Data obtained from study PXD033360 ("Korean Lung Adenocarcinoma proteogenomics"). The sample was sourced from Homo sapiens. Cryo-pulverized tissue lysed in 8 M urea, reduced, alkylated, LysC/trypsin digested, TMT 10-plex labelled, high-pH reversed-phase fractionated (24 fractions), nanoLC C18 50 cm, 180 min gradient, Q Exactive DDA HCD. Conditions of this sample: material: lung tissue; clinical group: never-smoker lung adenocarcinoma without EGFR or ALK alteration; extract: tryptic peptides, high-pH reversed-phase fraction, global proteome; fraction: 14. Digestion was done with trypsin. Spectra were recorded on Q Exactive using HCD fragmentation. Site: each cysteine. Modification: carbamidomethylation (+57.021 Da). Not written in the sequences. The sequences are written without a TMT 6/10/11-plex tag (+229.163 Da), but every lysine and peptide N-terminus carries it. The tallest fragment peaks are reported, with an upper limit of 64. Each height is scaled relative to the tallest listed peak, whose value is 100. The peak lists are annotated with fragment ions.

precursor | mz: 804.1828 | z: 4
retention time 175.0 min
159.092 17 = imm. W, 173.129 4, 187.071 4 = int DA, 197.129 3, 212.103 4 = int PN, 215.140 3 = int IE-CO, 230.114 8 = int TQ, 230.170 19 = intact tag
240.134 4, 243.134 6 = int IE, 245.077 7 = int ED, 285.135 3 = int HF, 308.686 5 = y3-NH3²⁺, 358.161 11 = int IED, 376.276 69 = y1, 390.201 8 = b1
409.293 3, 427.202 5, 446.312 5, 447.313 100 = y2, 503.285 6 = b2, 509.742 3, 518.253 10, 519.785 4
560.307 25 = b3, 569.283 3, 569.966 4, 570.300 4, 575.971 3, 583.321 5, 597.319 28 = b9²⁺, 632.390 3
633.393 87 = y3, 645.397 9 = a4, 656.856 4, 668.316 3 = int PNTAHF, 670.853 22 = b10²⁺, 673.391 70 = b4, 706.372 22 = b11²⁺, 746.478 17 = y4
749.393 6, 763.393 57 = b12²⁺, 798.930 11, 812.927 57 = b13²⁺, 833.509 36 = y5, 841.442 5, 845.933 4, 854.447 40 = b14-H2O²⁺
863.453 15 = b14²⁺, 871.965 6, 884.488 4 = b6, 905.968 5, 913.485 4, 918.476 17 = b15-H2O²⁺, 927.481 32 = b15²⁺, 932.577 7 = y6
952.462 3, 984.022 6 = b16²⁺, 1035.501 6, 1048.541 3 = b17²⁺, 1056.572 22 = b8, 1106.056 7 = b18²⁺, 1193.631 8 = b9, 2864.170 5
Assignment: CLGIPNTAHFANVTQIEDAVSLWAK
Reliability: confident
Close rivals: -
Modified residues: only the fixed ones
Molecular formula: C139[13C]8H231N35[15N]2O41S
Monoisotopic mass: 3212.7058 Da
Error: -1.2 ppm
Intensity explained: 88%
Bonds covered: 22 of 24
Observed mass: 3212.702 Da
Stretches of unproven order: P5-N6, T7-A8